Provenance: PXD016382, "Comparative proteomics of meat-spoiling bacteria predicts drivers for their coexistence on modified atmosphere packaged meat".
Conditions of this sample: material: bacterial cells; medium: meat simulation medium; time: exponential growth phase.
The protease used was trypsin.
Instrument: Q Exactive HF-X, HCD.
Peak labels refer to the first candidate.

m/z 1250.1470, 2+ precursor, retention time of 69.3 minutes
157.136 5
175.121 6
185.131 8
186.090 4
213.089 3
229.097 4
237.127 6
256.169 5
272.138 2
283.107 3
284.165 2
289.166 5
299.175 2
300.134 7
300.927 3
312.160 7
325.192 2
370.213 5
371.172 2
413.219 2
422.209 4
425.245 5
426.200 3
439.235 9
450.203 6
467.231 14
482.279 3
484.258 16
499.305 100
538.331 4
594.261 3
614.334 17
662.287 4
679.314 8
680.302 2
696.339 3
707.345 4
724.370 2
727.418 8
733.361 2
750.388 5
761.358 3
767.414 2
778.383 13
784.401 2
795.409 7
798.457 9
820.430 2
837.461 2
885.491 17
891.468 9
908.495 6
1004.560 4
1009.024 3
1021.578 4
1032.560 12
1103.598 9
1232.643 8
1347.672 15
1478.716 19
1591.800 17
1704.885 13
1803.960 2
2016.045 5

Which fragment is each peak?
mz,ion
175.121,y1+
289.166,y2+
499.305,y4+
614.334,y5+
727.418,y6+
798.457,y7+
885.491,y8+
1032.560,y9+
1103.598,y10+
1232.643,y11+
1347.672,y12+
1478.716,y13+
1591.800,y14+
1704.885,y15+
1803.960,y16+
2016.045,y18+
185.131,b2+
256.169,b3+
370.213,b4+
484.258,b5+
696.339,b7+
795.409,b8+
908.495,b9+
1021.578,b10+
272.138,y2-NH3+
482.279,y4-NH3+
467.231,b5-NH3+
679.314,b7-NH3+
778.383,b8-NH3+
891.468,b9-NH3+
1004.560,b10-NH3+
157.136,a2+
767.414,a8+
186.090,int. AN
213.089,int. PD
229.097,int. NN
299.175,int. LAN
300.134,int. ANN
312.160,int. PDV
325.192,int. PLN
413.219,int. LANN
425.245,int. PDVL
538.331,int. PDVLL

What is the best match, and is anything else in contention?
ALANNPDVLLMDEAFSALDPLNR (prob. 0.99)

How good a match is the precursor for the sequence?
The calculated m/z is 1250.1310, so the error is +12.8 ppm.

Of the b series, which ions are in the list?
b2, b3, b4, b5, b7, b8, b9 and b10.

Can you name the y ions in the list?
y1, y2, y4, y5, y6, y7, y8, y9, y10, y11, y12, y13, y14, y15, y16 and y18.